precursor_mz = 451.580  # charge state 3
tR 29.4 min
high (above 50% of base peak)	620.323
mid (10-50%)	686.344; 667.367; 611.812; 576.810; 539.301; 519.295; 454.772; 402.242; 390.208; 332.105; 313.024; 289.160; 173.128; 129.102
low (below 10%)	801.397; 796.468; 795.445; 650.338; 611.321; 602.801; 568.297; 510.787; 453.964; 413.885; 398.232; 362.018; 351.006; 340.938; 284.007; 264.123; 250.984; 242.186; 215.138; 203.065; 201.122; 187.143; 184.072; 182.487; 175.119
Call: LSDELKQHLNR
Match confidence: 99%
Formula: C57H97N19O19; Calculated monoisotopic mass: 1351.7208 Da; Backbone bonds with an ion: 10 of 10; Protein match: Tetraspanin-11 (TSPAN11, A1L157); Taxon: Homo sapiens; Observed mass: 1351.718 Da
Matched peaks: 620.323: y10^2, 576.810: y9^2, 667.367: y5, 539.301: y4, 454.772: y7^2, 402.242: y3, 173.128: a2, 519.295: y8^2, 289.160: y2, 611.812: y10-NH3^2, 332.105: int(SDE), 568.297: y9-NH3^2, 398.232: y6^2, 175.119: y1, 795.445: y6, 201.122: b2, 611.321: y10-H2O^2, 510.787: y8-NH3^2, 413.885: y10^3, 650.338: y5-NH3, 203.065: int(SD), 242.186: int(LK)

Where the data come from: Derived from Homo sapiens. Protease: trypsin. Note that fragmentation was by HCD.